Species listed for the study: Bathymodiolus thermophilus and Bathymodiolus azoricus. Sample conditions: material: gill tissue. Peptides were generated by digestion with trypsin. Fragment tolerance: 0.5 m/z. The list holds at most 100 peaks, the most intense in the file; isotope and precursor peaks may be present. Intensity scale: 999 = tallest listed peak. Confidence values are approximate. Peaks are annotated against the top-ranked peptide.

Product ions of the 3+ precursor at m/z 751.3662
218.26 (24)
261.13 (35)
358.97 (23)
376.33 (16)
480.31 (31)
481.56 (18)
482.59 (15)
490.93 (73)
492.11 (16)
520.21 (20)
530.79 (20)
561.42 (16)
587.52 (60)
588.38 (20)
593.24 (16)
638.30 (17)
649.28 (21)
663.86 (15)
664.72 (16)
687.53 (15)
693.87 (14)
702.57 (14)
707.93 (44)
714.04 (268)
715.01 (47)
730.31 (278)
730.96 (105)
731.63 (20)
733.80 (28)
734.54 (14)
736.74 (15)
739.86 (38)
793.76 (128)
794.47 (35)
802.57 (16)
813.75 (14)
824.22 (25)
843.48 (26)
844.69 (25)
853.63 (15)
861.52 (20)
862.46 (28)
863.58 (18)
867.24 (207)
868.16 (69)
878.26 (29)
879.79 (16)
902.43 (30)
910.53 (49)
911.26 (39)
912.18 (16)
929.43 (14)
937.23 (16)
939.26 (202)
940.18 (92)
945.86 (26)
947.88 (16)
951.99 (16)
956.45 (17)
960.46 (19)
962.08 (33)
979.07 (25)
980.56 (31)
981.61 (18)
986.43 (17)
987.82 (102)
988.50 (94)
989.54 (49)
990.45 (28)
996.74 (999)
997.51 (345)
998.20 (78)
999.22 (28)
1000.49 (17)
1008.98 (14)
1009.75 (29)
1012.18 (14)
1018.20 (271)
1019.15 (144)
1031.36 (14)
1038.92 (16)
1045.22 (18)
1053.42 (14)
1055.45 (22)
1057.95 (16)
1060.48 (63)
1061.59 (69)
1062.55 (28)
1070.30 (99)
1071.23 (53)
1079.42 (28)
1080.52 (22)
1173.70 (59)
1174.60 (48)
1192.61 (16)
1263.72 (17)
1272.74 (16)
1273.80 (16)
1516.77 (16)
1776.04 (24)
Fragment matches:
- y2 +AK, 218.26
- y4 +FD, 480.31
- y6 +HL, 730.31
- y7 +M, 861.52
- y9 +AQ, 1060.48
- y10 +L, 1173.70
- y10(2+), 587.52
- y14(2+), 793.76
- y15(2+) +F, 867.24
- y16(2+) +S, 910.53
- y17(2+) +G, 939.26
- y18(2+) +D, 996.74
- y19(2+) +M[Oxidation], 1070.30
- y19(3+), 714.04
- b2 +IM[Oxidation], 261.13
- b9, 980.56
- b10 +V, 1079.42
- b18(2+), 1018.20
- y7-H2O, 843.48
- b6-H2O, 649.28
- y18-H2O(2+) or y18-NH3(2+), 987.82
- b9 iso1, 981.61
- b10 iso1, 1080.52
Candidate: IM[Oxidation]DGSFANQVLAQMHLFDAK (confidence 99%)
PTMs: oxidation on M2
Chemical formula: C99H154N26O30S2
Calculated mass: 2251.0766 Da
Error: +0.1 ppm
Bonds covered: 13 of 19
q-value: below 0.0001
Residues whose order the peaks leave open: A7-Q9, A12-Q13, H15-L16, F17-D18, A19-K20